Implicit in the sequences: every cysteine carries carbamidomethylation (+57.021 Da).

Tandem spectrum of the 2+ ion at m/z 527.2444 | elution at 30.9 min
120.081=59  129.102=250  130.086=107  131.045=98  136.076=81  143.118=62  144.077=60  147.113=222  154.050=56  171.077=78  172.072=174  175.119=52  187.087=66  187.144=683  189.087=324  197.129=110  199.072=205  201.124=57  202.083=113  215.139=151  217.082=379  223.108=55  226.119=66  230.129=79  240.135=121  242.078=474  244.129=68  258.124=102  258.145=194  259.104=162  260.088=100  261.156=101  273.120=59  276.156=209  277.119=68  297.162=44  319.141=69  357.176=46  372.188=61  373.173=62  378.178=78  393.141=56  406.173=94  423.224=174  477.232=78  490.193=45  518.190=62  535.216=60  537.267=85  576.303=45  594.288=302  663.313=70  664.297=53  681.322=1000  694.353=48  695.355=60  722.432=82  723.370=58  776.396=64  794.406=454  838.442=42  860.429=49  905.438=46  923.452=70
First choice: (+43.01)-SELSGNFEK (confidence 0.99)
PTMs: carbamylation on the N-terminus
Elemental formula: C44H68N12O18
Calculated monoisotopic mass: 1052.4775 Da
Error: -3.0 ppm
Share of listed intensity explained: 56%
Neutral mass: 1052.474 Da
Explained peaks: y6 (681.32), b2-H2O (242.08), y7 (794.41), y5 (594.29), y1-H2O (129.10), y1 (147.11), y2 (276.16), y2-H2O (258.15), y3 (423.22), internal GN (172.07), internal SGN (259.10), y1-NH3 (130.09), b2 (260.09), b1 (131.05), internal SGNF (406.17), y4 (537.27), y8 (923.45), y6-H2O (663.31), internal GNF (319.14), internal FE (277.12), y7-H2O (776.40), b3 (373.17), internal LSGN (372.19), internal GN-CO (144.08), F immonium (120.08), internal LS (201.12), y6-NH3 (664.30), y8-H2O (905.44)

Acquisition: Material from Homo sapiens was analysed. Recorded for this sample: clinical group: histologically normal; time: adult; material: monocytes; extract: basic reversed-phase peptide fractionation; method: basic reversed-phase fractionation, LTQ Orbitrap Elite; fraction: 12. Digested with trypsin. Fragmentation by HCD.